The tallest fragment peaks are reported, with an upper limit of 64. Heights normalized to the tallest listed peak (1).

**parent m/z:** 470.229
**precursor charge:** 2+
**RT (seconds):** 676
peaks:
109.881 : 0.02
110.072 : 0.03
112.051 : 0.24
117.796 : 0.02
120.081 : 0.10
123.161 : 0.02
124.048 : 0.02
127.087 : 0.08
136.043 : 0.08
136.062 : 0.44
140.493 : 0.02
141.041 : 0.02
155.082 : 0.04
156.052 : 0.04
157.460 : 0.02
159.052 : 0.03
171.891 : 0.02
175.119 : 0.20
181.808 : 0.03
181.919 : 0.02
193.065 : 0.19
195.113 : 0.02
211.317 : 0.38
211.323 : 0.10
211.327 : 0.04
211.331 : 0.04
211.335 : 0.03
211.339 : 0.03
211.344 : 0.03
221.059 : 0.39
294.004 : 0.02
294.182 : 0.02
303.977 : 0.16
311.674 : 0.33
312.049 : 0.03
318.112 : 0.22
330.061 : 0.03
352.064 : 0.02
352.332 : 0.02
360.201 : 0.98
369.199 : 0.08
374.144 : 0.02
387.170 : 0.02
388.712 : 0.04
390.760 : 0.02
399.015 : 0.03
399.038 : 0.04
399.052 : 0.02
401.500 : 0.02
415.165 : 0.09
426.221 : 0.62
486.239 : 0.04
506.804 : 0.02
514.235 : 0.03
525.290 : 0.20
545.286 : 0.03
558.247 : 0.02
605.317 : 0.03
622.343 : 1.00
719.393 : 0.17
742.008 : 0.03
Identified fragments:
175.119: y1
369.199: y3
426.221: y4
525.290: y5
622.343: y6
311.674: y6²⁺
719.393: y7
360.201: y7²⁺
388.712: y8²⁺
221.059: b2
318.112: b3
415.165: b4
514.235: b5
605.317: y6-NH3
136.043: a1
193.065: a2
387.170: a4
486.239: a5
127.087: GP-CO internal
155.082: GP internal
195.113: PP internal
294.182: PPV internal
545.286: PPVGGH internal
110.072: imm. H
Best hit: M(diox)GPPVGGHR
Probability: 0.90
Molecular formula: C38H62N14O12S | Calculated mass: 938.4392 Da | Matched intensity: 69% | Cleavages seen: 7 of 8 | Observed mass: 938.443 Da

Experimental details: The biological source of the sample is Mus musculus. The sample: material: brain hemisphere dissociated cells; genotype: wild type (R6/2 littermate); treatment: UV cross-linked (254 nm); extract: oligo(dT) pull-down of RNA-bound peptides; method: Q Exactive HF, C18 nanoLC, DDA. Proteolysis was carried out with trypsin. MS/MS fragmentation: HCD.